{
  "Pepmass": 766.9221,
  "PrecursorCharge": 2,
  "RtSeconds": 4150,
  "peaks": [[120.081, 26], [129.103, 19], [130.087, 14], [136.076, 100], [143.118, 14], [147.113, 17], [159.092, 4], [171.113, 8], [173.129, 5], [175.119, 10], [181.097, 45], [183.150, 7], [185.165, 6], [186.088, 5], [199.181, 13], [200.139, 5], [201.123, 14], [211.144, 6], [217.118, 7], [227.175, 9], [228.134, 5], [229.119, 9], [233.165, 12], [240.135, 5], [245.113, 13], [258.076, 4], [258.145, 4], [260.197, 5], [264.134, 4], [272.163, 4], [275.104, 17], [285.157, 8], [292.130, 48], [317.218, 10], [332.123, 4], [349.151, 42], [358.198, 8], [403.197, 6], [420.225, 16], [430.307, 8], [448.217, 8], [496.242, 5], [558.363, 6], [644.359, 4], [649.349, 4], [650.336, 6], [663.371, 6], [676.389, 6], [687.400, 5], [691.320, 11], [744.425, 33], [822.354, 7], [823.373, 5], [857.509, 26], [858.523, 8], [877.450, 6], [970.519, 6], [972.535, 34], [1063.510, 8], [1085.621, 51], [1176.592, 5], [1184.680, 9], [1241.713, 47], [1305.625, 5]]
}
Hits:
  YQGVLDLGEQLGIK [99%]
Modified residues: none
Elemental formula: C69H113N17O22
Monoisotopic mass: 1531.8246 Da
Intensity explained: 67%
Backbone bonds with an ion: 12 of 13
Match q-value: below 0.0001
Source protein: LysM domain-containing protein (SAMN05192540_0070, A0A1H4J1T8)
Precursor neutral mass: 1531.830 Da
Order not fixed by the main ion series: Y1-Q2
Peaks accounted for: 129.103: y1-H2O | 130.087: y1-NH3 | 136.076: immonium Y | 143.118: internal-LG-CO | 147.113: y1 | 171.113: internal-LG | 186.088: internal-QG | 201.123: internal-LD-CO | 229.119: internal-LD | 260.197: y2 | 264.134: a2 | 275.104: b2-NH3 | 285.157: internal-QGV | 292.130: b2 | 317.218: y3 | 332.123: b3-NH3 | 349.151: b3 | 420.225: a4 | 430.307: y4 | 448.217: b4 | 558.363: y5 | 676.389: y13-H2O(2+) | 687.400: y6 | 744.425: y7 | 857.509: y8 | 972.535: y9 | 1085.621: y10 | 1184.680: y11 | 1241.713: y12

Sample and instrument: The material is from Maribacter sp. MAR_2009_72. Conditions of this sample: strain: MAR_2009_72 (DSM 29384); material: cells; medium: HaHa_100V with 0.3 g/L casamino acids; treatment: galactose; dose: 2 g/L; time: harvest at OD600 0.25. Protease: trypsin. The instrument in this experiment was Q Exactive HF; ions were fragmented by HCD.